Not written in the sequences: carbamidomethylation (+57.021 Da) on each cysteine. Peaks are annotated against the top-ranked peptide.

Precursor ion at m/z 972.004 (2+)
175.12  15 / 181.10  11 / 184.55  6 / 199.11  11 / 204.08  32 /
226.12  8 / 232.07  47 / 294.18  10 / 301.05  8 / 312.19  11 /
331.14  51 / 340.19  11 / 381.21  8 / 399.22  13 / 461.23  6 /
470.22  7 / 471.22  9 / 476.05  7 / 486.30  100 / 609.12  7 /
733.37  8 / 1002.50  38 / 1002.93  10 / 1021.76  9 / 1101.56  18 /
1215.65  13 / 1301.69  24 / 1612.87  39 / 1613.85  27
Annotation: 175.12 = y1 +R | 486.30 = y4 +PIT | 1002.50 = y9 | 1101.56 = y10 +V | 1301.69 = y12 +SL | 1612.87 = y15 +PTL | 232.07 = b2 +CA | 331.14 = b3 +V | 204.08 = a2 | 181.10 = internal PT-H2O | 199.11 = internal PT | 294.18 = internal PTL-H2O | 312.19 = internal PTL | 399.22 = internal PTLS
Best hit: CAVPTLSLVGNVMDPITR (prob. 0.90)
Mods: only the fixed ones; Theoretical neutral mass: 1942.0016 Da; Matched intensity: 74%; Protein: Glutamine synthetase (glnA, A0A0K2G9R8); Position in protein: 81-98; Protein's organism: Nitrospira moscoviensis; Precursor neutral mass: 1941.993 Da; Termini: one end was not made by the enzyme

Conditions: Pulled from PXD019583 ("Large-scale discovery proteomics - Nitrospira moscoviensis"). Species: Nitrospira moscoviensis. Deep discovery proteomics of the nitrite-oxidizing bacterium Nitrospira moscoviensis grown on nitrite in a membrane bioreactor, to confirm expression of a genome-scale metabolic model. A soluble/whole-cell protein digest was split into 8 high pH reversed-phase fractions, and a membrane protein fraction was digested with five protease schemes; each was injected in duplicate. Recorded for this sample: run type: fraction series; strain: M-1; genome: NZ_CP011801.1; material: cells; medium: NOB mineral salts medium with nitrite; setting: membrane bioreactor, steady state; extract: soluble protein fraction, high pH reversed-phase fractionated; fraction: high pH fraction 8. Cleavage enzyme: trypsin. Spectra from Q Exactive.